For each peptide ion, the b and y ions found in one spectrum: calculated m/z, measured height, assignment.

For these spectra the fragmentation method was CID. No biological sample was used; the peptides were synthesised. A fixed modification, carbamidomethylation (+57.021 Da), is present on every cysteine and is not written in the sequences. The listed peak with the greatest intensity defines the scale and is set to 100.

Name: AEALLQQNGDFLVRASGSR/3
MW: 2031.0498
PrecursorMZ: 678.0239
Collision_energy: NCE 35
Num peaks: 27
201.087 4 b2
262.151 2 y2
272.124 15 b3
317.175 2 y6 2+
366.709 4 y7 2+
385.208 16 b4
423.251 5 y8 2+
477.242 3 y5
496.785 9 y9 2+
498.292 22 b5
554.299 3 y10 2+
582.810 14 y11 2+
626.351 11 b6
633.343 1 y6
639.831 20 y12 2+
703.860 60 y13 2+
754.409 8 b7
767.890 100 y14 2+
778.415 3 b14 2+
824.432 95 y15 2+
857.450 2 b16 2+
868.452 4 b8
880.974 22 y16 2+
885.960 2 b17 2+
916.492 26 y17 2+
981.014 1 y18 2+
1040.501 2 b10

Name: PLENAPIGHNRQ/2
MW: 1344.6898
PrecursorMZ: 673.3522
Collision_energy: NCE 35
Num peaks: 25
211.144 4 b2
303.178 3 y2
340.187 10 b3
411.222 10 y7 2+
417.220 12 y3
446.741 9 y8 2+
454.230 7 b4
503.762 6 y9 2+
525.267 22 b5
554.279 10 y4
568.284 24 y10 2+
600.318 27 b11 2+
611.301 34 y5
622.320 13 b6
624.826 24 y11 2+
724.385 5 y6
735.404 11 b7
792.425 3 b8
821.438 100 y7
892.475 18 y8
929.484 9 b9
1006.518 17 y9
1043.527 2 b10
1135.560 7 y10
1199.628 1 b11

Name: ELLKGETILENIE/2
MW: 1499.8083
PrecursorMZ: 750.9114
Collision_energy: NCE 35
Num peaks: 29
243.134 3 b2
261.145 6 y2
356.218 4 b3
375.187 9 y3
442.758 6 b8 2+
484.313 3 b4
499.300 2 b9 2+
504.230 12 y4
541.334 2 b5
563.821 12 b10 2+
573.306 2 y10 2+
617.314 39 y5
620.843 55 b11 2+
629.848 8 y11 2+
670.377 15 b6
677.385 100 b12 2+
686.390 10 y12 2+
730.398 9 y6
771.425 9 b7
831.446 10 y7
884.509 50 b8
960.488 2 y8
997.593 28 b9
1017.510 7 y9
1126.635 25 b10
1145.605 5 y10
1240.678 26 b11
1258.689 2 y11
1353.762 3 b12

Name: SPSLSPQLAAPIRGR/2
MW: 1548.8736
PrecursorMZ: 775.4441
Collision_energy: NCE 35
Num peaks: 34
232.140 5 y2
272.124 7 b3
370.730 2 y7 2+
385.208 7 b4
388.242 5 y3
427.272 9 y8 2+
472.240 18 b5
491.301 7 y9 2+
501.326 5 y4
539.828 66 y10 2+
569.293 7 b6
583.344 30 y11 2+
598.378 30 y5
639.886 27 y12 2+
659.878 5 b13 2+
669.415 23 y6
683.402 100 y13 2+
688.388 11 b14 2+
697.352 14 b7
731.928 32 y14 2+
740.453 34 y7
810.436 7 b8
853.537 14 y8
881.473 9 b9
952.510 5 b10
981.595 7 y9
1049.563 7 b11
1078.648 41 y10
1162.647 5 b12
1165.680 14 y11
1278.764 7 y12
1318.748 14 b13
1365.796 5 y13
1375.769 20 b14

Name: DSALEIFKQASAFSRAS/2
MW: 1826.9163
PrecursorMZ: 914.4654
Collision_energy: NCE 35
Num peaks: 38
274.103 2 b3
333.188 3 y3
387.187 7 b4
420.220 10 y4
516.230 23 b5
516.772 5 b9 2+
526.778 4 y10 2+
552.290 3 b10 2+
567.289 17 y5
595.806 2 b11 2+
600.312 6 y11 2+
629.314 22 b6
631.325 2 b12 2+
638.326 21 y6
656.854 7 y12 2+
704.859 3 b13 2+
721.375 10 y13 2+
725.358 55 y7
748.375 9 b14 2+
776.383 19 b7
777.917 28 y14 2+
796.395 66 y8
813.436 25 y15 2+
826.426 28 b15 2+
856.952 78 y16 2+
861.944 26 b16 2+
924.453 73 y9
1032.536 26 b9
1052.548 65 y10
1103.573 17 b10
1190.605 6 b11
1199.617 100 y11
1261.642 4 b12
1312.701 39 y12
1408.711 6 b13
1441.743 23 y13
1495.743 2 b14
1554.828 5 y14